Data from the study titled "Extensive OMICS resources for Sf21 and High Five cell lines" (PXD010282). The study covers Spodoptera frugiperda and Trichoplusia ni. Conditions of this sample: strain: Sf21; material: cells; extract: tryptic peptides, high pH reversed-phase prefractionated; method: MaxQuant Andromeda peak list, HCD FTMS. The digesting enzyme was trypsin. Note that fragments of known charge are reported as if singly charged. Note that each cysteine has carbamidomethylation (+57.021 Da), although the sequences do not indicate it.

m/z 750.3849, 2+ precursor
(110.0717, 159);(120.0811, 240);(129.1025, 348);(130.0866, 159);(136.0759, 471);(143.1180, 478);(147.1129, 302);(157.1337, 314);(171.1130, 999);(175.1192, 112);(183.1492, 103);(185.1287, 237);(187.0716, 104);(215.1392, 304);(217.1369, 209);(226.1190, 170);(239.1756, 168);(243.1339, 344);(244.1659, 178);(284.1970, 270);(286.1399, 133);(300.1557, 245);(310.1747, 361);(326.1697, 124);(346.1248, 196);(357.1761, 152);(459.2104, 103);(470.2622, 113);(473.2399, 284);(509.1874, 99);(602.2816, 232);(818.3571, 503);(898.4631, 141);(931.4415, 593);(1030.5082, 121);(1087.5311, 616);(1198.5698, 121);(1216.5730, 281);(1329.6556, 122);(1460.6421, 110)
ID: VALEGVLSEEYYK
Match confidence: confident, 99%
Modifications: none; Formula: C69H106N14O23; Order not fixed by the main ion series: V1-A2, S8-E9
Peak identities: 129.10 is y_1-H2O+, 130.09 is y_1-NH3+, 136.08 is Y immonium, 143.12 is a_2+, 147.11 is y_1+, 157.13 is internal AL-CO, 171.11 is b_2+, 185.13 is internal AL, 187.07 is internal EG, 215.14 is internal LE-CO, 243.13 is internal LE, 284.20 is b_3+, 286.14 is internal EGV, 300.16 is internal LEG, 310.17 is y_2+, 346.12 is internal SEE, 459.21 is internal LSEE, 470.26 is b_5+, 473.24 is y_3+, 509.19 is internal SEEY, 602.28 is y_4+, 818.36 is y_6+, 931.44 is y_7+, 1030.51 is y_8+, 1087.53 is y_9+, 1198.57 is y_10-H2O+, 1216.57 is y_10+, 1329.66 is y_11+